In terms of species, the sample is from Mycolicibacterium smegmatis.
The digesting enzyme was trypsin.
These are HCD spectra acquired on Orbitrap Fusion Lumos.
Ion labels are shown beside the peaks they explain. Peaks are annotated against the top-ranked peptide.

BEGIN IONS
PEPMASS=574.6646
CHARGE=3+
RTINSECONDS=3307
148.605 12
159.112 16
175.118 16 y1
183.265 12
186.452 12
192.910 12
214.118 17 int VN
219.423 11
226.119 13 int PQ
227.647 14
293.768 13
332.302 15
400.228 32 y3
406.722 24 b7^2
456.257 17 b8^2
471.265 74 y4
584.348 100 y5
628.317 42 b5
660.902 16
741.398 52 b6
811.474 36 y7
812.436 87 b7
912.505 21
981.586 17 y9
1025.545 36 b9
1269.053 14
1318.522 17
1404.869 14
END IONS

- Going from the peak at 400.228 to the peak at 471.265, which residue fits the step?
  gap=71.037; residue=alanine (A); residue mass=71.037

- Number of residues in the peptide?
  A total of 15 residues.

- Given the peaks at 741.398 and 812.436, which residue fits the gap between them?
  Taking the difference yields 71.038, in agreement with alanine (A), residue mass 71.037.

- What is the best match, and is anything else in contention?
  - RWDAVIAVNLLAPQR (confidence 0.99)